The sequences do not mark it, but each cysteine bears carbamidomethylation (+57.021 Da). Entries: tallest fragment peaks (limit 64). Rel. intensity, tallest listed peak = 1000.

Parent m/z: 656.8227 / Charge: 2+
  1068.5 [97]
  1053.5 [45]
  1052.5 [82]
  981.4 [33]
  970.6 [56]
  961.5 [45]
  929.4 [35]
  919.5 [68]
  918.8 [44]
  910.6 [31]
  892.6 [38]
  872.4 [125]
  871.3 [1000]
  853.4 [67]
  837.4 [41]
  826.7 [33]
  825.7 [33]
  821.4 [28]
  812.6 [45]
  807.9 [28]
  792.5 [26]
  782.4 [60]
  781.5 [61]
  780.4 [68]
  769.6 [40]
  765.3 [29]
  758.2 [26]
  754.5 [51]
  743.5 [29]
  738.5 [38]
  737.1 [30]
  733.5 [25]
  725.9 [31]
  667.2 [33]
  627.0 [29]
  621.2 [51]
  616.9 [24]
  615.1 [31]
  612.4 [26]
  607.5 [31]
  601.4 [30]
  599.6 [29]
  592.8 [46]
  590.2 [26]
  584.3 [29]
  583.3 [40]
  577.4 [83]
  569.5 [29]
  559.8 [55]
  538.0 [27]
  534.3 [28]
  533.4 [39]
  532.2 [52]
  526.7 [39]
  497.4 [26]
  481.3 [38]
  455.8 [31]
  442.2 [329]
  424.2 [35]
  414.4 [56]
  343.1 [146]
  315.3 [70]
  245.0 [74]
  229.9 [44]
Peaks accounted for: 229.9 [b3]; 245.0 [y2]; 343.1 [b4]; 424.2 [b5-H2O]; 442.2 [b5]; 667.2 [b8]; 871.3 [y10]; 872.4 [y10 M+1]; 981.4 [b12]; 1068.5 [b13]
Possible peptides:
1. DGGIVPGASVGASPE (secure, 99%)
Share of listed intensity explained: 47%
Bond coverage: 6 of 14
Source protein: Acetyl-CoA hydrolase (ach1, Q9UUJ9)
Position in protein: 152-166
Organism: Schizosaccharomyces pombe
Stretches of unproven order: D1-G3, P6-A8, S9-A12, P14-E15

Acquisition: The analysed material came from Schizosaccharomyces pombe OY26. Sample conditions: strain: oy26; material: whole cell lysate; extract: in-gel digest with GluC. Digestion: Glu-C. Measured on LTQ Orbitrap Elite (CID). Fragment masses are of low resolution, good to about 0.5 m/z.